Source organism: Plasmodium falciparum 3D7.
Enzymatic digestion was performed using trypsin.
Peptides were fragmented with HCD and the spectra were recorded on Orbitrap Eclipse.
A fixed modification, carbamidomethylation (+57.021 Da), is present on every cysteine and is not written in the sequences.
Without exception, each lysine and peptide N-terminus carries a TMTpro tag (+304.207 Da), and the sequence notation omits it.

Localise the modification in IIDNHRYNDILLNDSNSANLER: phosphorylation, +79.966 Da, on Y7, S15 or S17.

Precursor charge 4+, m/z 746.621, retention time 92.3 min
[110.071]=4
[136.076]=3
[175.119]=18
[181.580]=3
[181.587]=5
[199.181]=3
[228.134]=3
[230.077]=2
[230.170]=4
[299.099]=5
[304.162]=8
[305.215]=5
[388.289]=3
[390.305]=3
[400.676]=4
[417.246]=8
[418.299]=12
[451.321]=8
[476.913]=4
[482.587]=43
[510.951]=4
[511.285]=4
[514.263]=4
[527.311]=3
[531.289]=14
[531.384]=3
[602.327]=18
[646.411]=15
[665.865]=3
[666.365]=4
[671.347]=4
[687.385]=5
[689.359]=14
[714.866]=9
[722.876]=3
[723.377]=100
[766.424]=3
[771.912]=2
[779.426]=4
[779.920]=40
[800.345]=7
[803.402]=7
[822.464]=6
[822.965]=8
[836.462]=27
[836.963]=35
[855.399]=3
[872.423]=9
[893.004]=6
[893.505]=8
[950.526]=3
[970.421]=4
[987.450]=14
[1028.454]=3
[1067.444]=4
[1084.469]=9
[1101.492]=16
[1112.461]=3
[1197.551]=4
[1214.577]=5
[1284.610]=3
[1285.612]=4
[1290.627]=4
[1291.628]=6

The evidence from y6+ at 689.359 and y7+ at 803.402 fits S15 and not S17. For b9+++ at 482.587, b9++ at 723.377 and b10++ at 779.920, S15 gives a match and placement on Y7 gives none. The site is S15, and the peptide is written IIDNHRYNDILLNDS[+79.9663]NSANLER.

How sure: 99%
Annotated peaks: immonium H (110.071), immonium Y (136.076), y1+ (175.119), LN internal (228.134), DN internal (230.077), y2+ (304.162), intact tag (305.215), a1+ (390.305), y3+ (417.246), b1+ (418.299), b9+++ (482.587), y4-NH3+ (514.263), b6++ (527.311), y4+ (531.289), b2+ (531.384), y5+ (602.327), b3+ (646.411), b8++ (665.865), b8++ 13C (666.365), y6-H2O+ (671.347), y6+ (689.359), b9-NH3++ (714.866), b9++ (723.377), b10++ (779.920), y7+ (803.402), b11++ (836.462), b11++ 13C (836.963), y8-H3PO4+ (872.423), b12++ (893.004), b12++ 13C (893.505), y9-H3PO4+ (987.450), y10-H3PO4+ (1101.492), y11-H3PO4+ (1214.577)